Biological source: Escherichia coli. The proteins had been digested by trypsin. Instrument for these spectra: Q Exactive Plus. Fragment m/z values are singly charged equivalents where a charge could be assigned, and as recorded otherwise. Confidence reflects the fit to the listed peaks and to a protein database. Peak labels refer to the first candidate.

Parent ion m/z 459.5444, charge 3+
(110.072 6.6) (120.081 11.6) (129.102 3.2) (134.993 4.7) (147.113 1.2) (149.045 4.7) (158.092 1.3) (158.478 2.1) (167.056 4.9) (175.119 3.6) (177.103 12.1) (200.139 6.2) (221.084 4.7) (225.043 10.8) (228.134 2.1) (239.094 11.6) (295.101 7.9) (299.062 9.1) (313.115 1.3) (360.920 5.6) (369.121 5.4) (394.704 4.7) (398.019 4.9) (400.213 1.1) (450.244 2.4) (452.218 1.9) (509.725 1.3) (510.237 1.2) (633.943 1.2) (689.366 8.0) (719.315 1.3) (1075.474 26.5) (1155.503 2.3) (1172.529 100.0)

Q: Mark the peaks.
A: 120.08 = F immonium; 158.09 = y1-NH3; 175.12 = y1; 177.10 = a2; 394.70 = y6^2; 452.22 = y7^2; 1075.47 = y9; 1155.50 = y10-NH3; 1172.53 = y10

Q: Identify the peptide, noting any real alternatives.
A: GFPGDDEEAQRR
Chance of being right: 0.99
Competing matches: none found

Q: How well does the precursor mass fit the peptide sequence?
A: The computed m/z is 459.5445; the error is therefore -0.2 ppm.